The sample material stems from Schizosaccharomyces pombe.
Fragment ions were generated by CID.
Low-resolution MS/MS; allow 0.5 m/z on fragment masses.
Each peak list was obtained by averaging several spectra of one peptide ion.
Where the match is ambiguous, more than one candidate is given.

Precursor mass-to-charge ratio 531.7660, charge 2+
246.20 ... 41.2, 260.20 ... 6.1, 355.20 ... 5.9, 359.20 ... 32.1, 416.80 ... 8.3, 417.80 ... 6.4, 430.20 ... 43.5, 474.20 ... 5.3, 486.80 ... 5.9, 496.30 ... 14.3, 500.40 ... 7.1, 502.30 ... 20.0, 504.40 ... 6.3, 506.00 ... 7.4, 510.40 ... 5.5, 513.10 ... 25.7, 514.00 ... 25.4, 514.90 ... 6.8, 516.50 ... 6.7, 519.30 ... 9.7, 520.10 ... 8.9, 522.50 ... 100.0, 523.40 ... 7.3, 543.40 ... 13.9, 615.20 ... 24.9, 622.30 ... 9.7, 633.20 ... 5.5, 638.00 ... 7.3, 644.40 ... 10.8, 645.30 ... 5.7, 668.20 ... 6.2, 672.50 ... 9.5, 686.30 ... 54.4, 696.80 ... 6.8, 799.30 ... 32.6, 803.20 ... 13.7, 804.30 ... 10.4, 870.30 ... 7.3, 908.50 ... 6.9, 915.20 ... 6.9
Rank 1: ETC(cam)ELAIAR
Probability correct: 99%
Other possibilities: none in contention
Modifications: carbamidomethylation on C3; Chemical formula: C43H75N13O16S; Bond coverage: 6 of 8
Peak assignments: 246.20 is y2 +AR, 359.20 is y3 +I, 430.20 is y4 +A, 543.40 is y5 +L, 672.50 is y6 +E, 416.80 is y7(2+) +C(cam), 633.20 is b5, 502.30 is b4-H2O, 615.20 is b5-H2O, 686.30 is b6-H2O, 799.30 is b7-H2O, 870.30 is b8-H2O, 522.50 is precursor-H2O(2+)